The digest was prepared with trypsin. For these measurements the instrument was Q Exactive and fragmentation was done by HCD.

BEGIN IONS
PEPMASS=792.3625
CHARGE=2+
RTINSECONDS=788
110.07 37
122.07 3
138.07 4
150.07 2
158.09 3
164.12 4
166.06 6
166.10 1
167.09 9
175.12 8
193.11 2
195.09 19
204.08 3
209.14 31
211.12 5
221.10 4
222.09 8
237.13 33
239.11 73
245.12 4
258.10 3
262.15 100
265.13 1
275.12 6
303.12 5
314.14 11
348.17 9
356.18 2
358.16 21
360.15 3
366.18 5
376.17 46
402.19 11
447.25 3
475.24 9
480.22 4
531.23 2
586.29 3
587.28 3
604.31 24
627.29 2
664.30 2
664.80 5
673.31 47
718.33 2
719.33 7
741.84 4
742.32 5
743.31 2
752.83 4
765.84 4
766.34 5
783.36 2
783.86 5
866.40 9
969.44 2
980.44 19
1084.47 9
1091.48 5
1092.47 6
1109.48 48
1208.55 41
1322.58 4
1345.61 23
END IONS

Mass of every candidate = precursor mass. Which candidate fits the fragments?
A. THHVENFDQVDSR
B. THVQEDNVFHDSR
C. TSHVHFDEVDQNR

A
Matching b and y ions: 15 for A, 7 for B and 2 for C.

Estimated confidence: 99%
Matched peaks: 110.07 (immonium H), 158.09 (y1-NH3), 175.12 (y1), 209.14 (int HV-CO), 211.12 (a2), 221.10 (b2-H2O), 237.13 (int HV), 239.11 (b2), 245.12 (y2-NH3), 262.15 (y2), 275.12 (int HH), 348.17 (int HVE-H2O), 358.16 (b3-H2O), 360.15 (y3-NH3), 366.18 (int HVE), 376.17 (b3), 447.25 (a4), 475.24 (b4), 480.22 (int HVEN), 586.29 (y5-H2O), 587.28 (y5-NH3), 604.31 (y5), 664.30 (y11-H2O++), 664.80 (y11-NH3++), 673.31 (y11++), 718.33 (b6), 719.33 (y6), 741.84 (y12++), 783.36 (precursor-H2O++), 783.86 (precursor-NH3++), 866.40 (y7), 1091.48 (y9-H2O), 1092.47 (y9-H2O isotope), 1109.48 (y9), 1208.55 (y10), 1322.58 (b11), 1345.61 (y11)